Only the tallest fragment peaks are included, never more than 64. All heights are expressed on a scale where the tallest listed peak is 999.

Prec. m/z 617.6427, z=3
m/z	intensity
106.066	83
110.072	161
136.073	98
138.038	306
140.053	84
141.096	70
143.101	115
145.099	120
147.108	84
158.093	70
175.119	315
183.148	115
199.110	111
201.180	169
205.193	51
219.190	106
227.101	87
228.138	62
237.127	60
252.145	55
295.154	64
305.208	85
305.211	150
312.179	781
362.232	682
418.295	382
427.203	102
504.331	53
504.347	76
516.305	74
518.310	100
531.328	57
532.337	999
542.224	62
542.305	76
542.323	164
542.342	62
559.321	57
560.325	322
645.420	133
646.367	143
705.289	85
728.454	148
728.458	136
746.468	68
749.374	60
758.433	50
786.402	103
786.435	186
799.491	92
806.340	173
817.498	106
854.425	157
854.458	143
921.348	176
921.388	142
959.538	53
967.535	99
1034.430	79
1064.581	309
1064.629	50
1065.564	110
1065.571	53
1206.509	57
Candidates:
1) (+304.21)-LNITAIDTYDDHR [very high]
Formula: C73[13C]7H127N22[15N]O27
Calculated mass: 1849.9477 Da
Error: -22.4 ppm
Matched intensity: 46%
Stretches of unproven order: none
Annotation:
106.066	83	n/a
110.072	161	Imm-H
136.073	98	Imm-Y
138.038	306	n/a
140.053	84	n/a
141.096	70	n/a
143.101	115	n/a
145.099	120	n/a
147.108	84	n/a
158.093	70	y1-NH3
175.119	315	y1
183.148	115	n/a
199.110	111	n/a
201.180	169	n/a
205.193	51	n/a
219.190	106	n/a
227.101	87	n/a
228.138	62	int NI
237.127	60	n/a
252.145	55	n/a
295.154	64	y2-NH3
305.208	85	n/a
305.211	150	tag ion
312.179	781	y2
362.232	682	n/a
418.295	382	b1
427.203	102	y3
504.331	53	n/a
504.347	76	a2
516.305	74	n/a
518.310	100	n/a
531.328	57	n/a
532.337	999	b2
542.224	62	y4
542.305	76	n/a
542.323	164	n/a
542.342	62	n/a
559.321	57	n/a
560.325	322	n/a
645.420	133	b3
646.367	143	n/a
705.289	85	y5
728.454	148	n/a
728.458	136	b4-H2O
746.468	68	b4
749.374	60	n/a
758.433	50	n/a
786.402	103	n/a
786.435	186	n/a
799.491	92	b5-H2O
806.340	173	y6
817.498	106	b5
854.425	157	n/a
854.458	143	n/a
921.348	176	n/a
921.388	142	y7
959.538	53	n/a
967.535	99	n/a
1034.430	79	y8
1064.581	309	n/a
1064.629	50	n/a
1065.564	110	n/a
1065.571	53	n/a
1206.509	57	y10

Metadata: organism=Arachis hypogaea. The sample: run type: fraction series; material: shell; extract: high-pH reversed-phase peptide fraction; itraq channels: mixed treatment conditions. Cleaved with trypsin. Instrument = TripleTOF 5600.